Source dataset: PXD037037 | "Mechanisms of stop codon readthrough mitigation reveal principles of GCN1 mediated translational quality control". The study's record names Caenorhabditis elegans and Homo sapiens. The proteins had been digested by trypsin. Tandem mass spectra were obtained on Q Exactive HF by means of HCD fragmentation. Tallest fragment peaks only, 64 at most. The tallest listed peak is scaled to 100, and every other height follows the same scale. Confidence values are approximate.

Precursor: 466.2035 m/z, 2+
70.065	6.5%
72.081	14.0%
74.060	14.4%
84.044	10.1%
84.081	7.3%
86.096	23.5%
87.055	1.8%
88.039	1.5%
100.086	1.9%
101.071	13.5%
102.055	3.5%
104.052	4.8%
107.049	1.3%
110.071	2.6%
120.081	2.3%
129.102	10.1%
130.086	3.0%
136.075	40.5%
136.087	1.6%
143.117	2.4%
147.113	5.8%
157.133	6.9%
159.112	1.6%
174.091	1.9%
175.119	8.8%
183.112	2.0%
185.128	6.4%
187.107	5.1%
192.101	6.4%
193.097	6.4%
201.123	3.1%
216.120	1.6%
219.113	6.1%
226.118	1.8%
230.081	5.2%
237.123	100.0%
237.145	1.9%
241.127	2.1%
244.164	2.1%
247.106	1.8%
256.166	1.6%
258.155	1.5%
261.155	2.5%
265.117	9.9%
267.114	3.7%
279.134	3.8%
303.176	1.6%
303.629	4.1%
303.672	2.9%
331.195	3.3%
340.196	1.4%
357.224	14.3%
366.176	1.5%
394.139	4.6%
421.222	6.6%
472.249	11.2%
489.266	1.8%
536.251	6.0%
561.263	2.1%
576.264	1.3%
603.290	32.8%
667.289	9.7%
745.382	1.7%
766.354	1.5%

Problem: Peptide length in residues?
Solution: The peptide is 7 residues long.

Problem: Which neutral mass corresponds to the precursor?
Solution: 930.392 Da, calculated as (m/z − 1.00728) × 2.

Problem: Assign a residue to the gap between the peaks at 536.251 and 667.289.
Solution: The difference is 131.038, which corresponds to methionine (M), residue mass 131.040.

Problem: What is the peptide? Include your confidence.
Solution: TYMDVM[Oxidation]R [high, 99%]

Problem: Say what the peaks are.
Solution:
72.081 V immonium
74.060 a1
88.039 D immonium
104.052 M immonium
136.075 Y immonium
175.119 y1
237.123 a2
247.106 b2-H2O
258.155 y2-CH4SO
265.117 b2
357.224 y3-CH4SO
421.222 y3
472.249 y4-CH4SO
536.251 y4
603.290 y5-CH4SO
667.289 y5
766.354 y6-CH4SO

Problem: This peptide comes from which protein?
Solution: Splicing factor 3B subunit 1 (SF3B1, O75533, Homo sapiens), residues 151 to 157.

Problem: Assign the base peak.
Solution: The peak at m/z 237.123 is the ion a2, which here means the first 2 residues (TY), charge 1+, minus CO.

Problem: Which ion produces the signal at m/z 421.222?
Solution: The annotation at m/z 421.222 is y3, which stands for the last 3 residues (VMR), charge 1+.